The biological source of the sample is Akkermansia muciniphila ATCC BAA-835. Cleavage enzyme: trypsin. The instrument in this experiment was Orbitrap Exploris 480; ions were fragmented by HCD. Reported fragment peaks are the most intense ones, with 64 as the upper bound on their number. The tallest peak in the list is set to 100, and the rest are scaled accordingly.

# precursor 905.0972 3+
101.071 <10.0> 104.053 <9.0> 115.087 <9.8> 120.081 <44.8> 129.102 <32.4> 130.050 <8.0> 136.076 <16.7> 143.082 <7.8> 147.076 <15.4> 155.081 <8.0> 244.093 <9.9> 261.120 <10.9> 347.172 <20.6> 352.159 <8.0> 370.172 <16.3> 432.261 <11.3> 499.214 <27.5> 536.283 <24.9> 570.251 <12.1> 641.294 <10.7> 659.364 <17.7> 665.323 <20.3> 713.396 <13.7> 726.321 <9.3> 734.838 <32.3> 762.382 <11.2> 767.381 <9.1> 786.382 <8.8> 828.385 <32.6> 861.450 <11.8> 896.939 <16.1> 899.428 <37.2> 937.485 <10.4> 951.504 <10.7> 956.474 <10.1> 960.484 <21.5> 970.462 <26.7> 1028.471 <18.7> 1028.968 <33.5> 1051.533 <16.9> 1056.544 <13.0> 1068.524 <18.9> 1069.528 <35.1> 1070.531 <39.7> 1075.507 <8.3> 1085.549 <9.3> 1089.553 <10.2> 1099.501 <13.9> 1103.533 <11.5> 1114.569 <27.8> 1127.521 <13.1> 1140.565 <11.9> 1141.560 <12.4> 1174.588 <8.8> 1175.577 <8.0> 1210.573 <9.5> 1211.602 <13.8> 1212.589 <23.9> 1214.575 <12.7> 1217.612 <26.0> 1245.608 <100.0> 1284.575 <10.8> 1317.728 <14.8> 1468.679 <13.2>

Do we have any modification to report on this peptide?
No reportable modification.

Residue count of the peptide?
Length: 24 residues.

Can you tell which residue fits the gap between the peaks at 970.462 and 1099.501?
It works out to 129.039, which fits glutamate (E) (residue mass 129.043).

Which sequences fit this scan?
AAFGIAYRTYMPGSQEAAYEKFNQ
Confidence: confident, 99%

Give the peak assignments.
147.076 [y1], 261.120 [y2], 536.283 [y4], 665.323 [y5], 828.385 [y6], 899.428 [y7], 970.462 [y8], 1099.501 [y9], 1468.679 [y13], 734.838 [y13++], 1127.521 [y19++], 143.082 [b2], 347.172 [b4], 951.504 [b9], 1114.569 [b10], 1245.608 [b11], 130.050 [y1-NH3], 244.093 [y2-NH3], 726.321 [y13-NH3++], 115.087 [a2], 1217.612 [a11], 155.081 [internal PG], 370.172 [internal PGSQ], 499.214 [internal PGSQE], 570.251 [internal PGSQEA], 101.071 [imm. Q], 104.053 [imm. M], 120.081 [imm. F], 136.076 [imm. Y]